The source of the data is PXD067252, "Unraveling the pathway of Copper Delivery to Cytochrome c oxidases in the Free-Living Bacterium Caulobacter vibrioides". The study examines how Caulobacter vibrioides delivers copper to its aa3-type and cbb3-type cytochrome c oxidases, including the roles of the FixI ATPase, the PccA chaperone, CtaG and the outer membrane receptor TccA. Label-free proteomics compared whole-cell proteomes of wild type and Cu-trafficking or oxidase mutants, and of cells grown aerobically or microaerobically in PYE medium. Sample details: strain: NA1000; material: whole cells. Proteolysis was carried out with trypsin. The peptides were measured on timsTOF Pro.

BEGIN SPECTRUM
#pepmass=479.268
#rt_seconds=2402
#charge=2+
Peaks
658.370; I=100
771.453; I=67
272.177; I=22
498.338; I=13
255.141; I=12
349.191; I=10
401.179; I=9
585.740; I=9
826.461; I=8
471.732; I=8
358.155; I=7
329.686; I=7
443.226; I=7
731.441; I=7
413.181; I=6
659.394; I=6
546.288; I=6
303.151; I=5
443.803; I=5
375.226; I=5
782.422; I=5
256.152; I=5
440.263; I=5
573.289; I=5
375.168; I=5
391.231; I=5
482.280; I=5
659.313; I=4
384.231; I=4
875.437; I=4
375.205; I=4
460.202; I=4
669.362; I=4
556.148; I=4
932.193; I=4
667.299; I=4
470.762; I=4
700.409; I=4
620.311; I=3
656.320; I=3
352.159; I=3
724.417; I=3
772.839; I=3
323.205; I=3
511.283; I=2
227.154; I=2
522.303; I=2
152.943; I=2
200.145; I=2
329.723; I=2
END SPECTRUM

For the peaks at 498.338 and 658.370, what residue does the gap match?
The observed gap, 160.032, agrees with the residue mass of cysteine (C) with carbamidomethylation, 160.031.

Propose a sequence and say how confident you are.
WIC[Carbamidomethyl]LLPR - 99%

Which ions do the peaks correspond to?
255.14: y2-NH3
272.18: y2
329.69: y5++
460.20: b3
470.76: parent-NH3++
498.34: y4
573.29: b4
658.37: y5
771.45: y6

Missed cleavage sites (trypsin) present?
Missed sites: 0.